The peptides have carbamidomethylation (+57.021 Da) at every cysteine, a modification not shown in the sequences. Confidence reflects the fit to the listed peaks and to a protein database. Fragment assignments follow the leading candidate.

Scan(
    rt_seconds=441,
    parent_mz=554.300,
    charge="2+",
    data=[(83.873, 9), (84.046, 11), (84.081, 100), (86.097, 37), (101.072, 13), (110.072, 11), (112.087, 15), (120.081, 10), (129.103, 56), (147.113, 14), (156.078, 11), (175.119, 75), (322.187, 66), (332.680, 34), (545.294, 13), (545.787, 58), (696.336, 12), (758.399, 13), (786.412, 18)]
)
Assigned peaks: 84.046 Imm-E-H2O; 84.081 Imm-K-NH3; 86.097 Imm-L/I; 112.087 Imm-R-NH3; 120.081 Imm-F; 175.119 y1+; 322.187 y2+; 332.680 y5++; 545.294 precursor-H2O++; 545.787 precursor-NH3++; 786.412 b7+
Sequences that fit: {"KSLDRGEFR": "90%"}
PTMs: none | Formula: C47H78N16O15 | Calculated monoisotopic mass: 1106.5833 Da | Intensity explained: 76% | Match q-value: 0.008 | Protein match: Unconventional myosin-Ic (Myo1c, Q9WTI7) | Measured neutral mass: 1106.585 Da | Order not fixed by the main ion series: K1-D4, R5-E7

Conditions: The sample was prepared from Mus musculus. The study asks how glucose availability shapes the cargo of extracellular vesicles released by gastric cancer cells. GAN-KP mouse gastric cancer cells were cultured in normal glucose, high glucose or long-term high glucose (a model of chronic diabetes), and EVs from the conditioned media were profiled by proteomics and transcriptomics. Conditions of this sample: strain: GAN-KP gastric cancer cells; material: extracellular vesicles from conditioned medium. Digest: trypsin. Run on Q Exactive.